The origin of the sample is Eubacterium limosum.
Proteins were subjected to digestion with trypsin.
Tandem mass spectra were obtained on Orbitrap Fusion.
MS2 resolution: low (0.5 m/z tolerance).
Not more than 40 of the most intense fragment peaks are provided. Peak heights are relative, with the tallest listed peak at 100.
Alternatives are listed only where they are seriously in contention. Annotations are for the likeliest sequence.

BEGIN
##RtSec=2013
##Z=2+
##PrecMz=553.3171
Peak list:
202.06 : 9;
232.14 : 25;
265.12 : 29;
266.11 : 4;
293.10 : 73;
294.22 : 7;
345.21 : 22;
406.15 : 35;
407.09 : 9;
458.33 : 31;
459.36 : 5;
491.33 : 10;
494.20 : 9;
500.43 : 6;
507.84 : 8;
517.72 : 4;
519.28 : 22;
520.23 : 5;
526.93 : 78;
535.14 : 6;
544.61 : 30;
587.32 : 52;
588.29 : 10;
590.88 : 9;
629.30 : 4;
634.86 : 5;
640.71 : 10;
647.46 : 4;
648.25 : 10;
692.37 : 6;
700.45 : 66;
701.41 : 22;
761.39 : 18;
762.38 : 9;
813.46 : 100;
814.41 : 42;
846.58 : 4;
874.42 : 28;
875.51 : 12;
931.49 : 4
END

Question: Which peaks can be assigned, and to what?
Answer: y2 +GR = 232.14, y3 +I = 345.21, y4 +L = 458.33, y5 +E = 587.32, y6 +I = 700.45, y7 +I = 813.46, b2 +YE = 293.10, b3 +I = 406.15, b4 +I = 519.28, b5 +E = 648.25, b6 +L = 761.39, b7 +I = 874.42, b8 +G = 931.49, a2 = 265.12, a7 = 846.58, prec-H2O++ = 544.61, b3 13C = 407.09, y4 13C = 459.36, b4 13C = 520.23, y5 13C = 588.29, y6 13C = 701.41, b6 13C = 762.38, y7 13C = 814.41, b7 13C = 875.51

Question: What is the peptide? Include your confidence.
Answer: YEIIELIGR [near certain]

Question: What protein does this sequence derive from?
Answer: non-specific serine/threonine protein kinase (B2M23_10050, A0AAC9W348), residues 10 to 18; the same sequence is also encoded elsewhere (other genes: 2).

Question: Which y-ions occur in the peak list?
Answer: y2, y3, y4, y5, y6 and y7.